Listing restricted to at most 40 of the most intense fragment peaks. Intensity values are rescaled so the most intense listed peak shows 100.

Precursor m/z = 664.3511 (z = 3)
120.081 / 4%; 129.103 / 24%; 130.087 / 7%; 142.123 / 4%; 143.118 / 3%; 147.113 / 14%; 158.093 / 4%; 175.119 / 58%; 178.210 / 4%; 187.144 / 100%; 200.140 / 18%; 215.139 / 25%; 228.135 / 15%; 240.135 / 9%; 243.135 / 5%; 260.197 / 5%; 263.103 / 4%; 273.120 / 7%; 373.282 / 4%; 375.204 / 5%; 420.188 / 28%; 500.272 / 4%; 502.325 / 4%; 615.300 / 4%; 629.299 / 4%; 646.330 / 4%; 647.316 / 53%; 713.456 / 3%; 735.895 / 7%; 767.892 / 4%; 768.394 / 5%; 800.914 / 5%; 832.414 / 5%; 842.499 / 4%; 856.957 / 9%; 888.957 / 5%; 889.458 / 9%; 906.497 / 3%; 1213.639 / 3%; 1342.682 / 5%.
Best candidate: TILEKEDQQEM(ox)KELIK
Conf.: high
Molecular formula: C85H147N21O31S; Backbone bonds with an ion: 8 of 15; Observed mass: 1990.031 Da; Residues the ladder does not order: T1-I2, K5-Q9, E10-K12
Assigned peaks: 129.103 [y_1-H2O], 130.087 [y_1-NH3], 147.113 [y_1], 187.144 [y_3++], 215.139 [b_2], 260.197 [y_2], 373.282 [y_3], 500.272 [internal-LEKE], 502.325 [y_4], 713.456 [y_6-CH4SO], 735.895 [y_12-CH4SO++], 767.892 [y_12++], 768.394 [y_12++ isotope], 832.414 [y_13++], 842.499 [y_7-CH4SO], 856.957 [y_14-CH4SO++], 888.957 [y_14++], 889.458 [y_14++ isotope], 906.497 [y_7], 1213.639 [y_10-CH4SO], 1342.682 [y_11-CH4SO]

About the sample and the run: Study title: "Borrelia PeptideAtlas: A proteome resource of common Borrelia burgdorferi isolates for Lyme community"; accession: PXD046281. Taxonomy: Borreliella burgdorferi. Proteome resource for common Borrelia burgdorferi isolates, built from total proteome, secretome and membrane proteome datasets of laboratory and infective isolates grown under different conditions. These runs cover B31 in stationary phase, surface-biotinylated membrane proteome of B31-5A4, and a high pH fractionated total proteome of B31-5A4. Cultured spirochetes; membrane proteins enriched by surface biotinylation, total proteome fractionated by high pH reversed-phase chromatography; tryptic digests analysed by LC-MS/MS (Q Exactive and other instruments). The sample: run type: fraction series; strain: B31-5A4; extract: total proteome, high pH reversed-phase fractionation; fraction: fraction 11.